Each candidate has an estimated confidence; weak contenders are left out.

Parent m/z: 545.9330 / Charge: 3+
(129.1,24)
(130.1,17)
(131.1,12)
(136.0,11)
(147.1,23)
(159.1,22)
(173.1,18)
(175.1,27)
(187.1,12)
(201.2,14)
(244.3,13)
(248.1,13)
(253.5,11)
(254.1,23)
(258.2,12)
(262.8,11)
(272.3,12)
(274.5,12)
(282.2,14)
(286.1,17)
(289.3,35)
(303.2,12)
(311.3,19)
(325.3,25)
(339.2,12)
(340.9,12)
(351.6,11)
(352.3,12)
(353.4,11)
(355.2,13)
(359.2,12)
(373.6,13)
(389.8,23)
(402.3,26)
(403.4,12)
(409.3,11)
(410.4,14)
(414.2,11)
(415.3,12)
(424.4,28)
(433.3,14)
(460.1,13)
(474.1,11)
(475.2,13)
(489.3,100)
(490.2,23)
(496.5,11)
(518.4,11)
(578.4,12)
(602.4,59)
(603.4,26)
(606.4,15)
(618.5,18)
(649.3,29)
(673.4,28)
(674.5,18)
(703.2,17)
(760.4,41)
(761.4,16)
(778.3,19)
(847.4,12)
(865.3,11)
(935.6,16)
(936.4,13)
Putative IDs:
* TPRPGS(ph)AESALSVQR (70%)
* T(ph)PRPGSAESALSVQR (30%)
These differ only in where the modification sits.
Protein: Palmitoyltransferase ZDHHC8 (Zdhhc8, Q5Y5T5)
Position in protein: 330-344
Neutral mass: 1634.777 Da
Fragment ions (top candidate): 175.1 (y(1)), 303.2 (y(2)), 402.3 (y(3)), 489.3 (y(4)), 602.4 (y(5)), 673.4 (y(6)), 760.4 (y(7)), 355.2 (b(3)), 286.1 (y(2)-NH3), 578.4 (b(6)-H3PO4), 649.3 (b(7)-H3PO4), 325.3 (b(7)-H3PO4(2+)), 389.8 (b(8)-H3PO4(2+)), 433.3 (b(9)-H3PO4(2+)), 490.2 (y(4) iso1), 603.4 (y(5) iso1), 761.4 (y(7) iso1)

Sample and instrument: In terms of species, the sample is from Mus musculus. Tandem mass spectra were obtained on Orbitrap Fusion Lumos. Fragment tolerance: 0.5 m/z.